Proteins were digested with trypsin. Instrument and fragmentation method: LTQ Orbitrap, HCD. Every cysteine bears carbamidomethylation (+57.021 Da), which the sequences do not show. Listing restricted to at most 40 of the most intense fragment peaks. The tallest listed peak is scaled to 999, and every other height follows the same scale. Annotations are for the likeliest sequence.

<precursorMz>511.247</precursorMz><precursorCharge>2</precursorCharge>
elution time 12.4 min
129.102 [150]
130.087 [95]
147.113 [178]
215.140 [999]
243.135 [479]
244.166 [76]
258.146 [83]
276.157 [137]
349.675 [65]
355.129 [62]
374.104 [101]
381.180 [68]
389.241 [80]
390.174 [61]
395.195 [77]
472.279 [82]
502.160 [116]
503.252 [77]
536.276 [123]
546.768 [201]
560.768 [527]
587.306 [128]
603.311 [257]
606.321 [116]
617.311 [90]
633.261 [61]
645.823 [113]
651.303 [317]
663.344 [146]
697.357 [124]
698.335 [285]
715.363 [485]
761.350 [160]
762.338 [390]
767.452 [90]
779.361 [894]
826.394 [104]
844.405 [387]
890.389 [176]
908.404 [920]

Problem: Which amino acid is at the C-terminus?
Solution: Lysine (K)

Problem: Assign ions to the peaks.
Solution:
y1 +K	147.113
y2 +E	276.157
y3 +L	389.241
y4 +M(ox)	536.276
y5 +D	651.303
y6 +Q	779.361
y7 +E	908.404
b2 +IE	243.135
b5 +QDM(ox)	633.261
y1-H2O	129.102
y1-NH3	130.087
y2-H2O	258.146
y4-CH4SO	472.279
y5-CH4SO	587.306
y6-CH4SO	715.363
y6-H2O	761.350
y6-NH3	762.338
y6-H2O 2+	381.180
y7-CH4SO	844.405
y7-H2O	890.389
a2	215.140

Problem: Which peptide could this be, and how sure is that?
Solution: IEQDM(ox)LEK, almost certain

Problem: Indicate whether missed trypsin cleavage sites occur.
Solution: Missed sites: 0.